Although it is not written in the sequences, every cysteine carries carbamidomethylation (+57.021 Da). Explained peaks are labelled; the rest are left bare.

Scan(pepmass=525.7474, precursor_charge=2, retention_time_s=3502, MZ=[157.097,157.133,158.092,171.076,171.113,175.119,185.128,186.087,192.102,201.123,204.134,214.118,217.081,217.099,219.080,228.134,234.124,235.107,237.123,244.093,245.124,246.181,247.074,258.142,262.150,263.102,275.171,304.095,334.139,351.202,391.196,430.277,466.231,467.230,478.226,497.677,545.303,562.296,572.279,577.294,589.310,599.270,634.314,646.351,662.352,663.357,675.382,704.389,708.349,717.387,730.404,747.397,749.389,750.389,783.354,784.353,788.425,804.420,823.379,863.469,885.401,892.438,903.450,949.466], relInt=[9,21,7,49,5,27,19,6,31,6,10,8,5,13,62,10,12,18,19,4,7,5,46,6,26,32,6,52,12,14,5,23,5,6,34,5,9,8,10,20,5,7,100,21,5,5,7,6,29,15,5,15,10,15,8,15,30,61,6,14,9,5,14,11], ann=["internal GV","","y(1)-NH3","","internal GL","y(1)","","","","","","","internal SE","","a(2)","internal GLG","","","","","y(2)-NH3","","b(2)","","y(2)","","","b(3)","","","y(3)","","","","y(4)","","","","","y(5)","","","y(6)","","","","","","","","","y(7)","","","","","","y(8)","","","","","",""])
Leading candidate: DMGLGVSESR 0.99
Modified residues: none; Theoretical neutral mass: 1049.4812 Da; Precursor mass error: -0.9 ppm; Matched intensity: 45%; Measured neutral mass: 1049.480 Da

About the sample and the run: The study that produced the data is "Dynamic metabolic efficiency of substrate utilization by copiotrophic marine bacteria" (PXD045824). Species listed for the study: Alteromonas macleodii and Ruegeria pomeroyi DSS-3. Experimental condition: strain: DSS-3; material: cells; medium: acetate. The digesting enzyme was trypsin. Run on Orbitrap Fusion.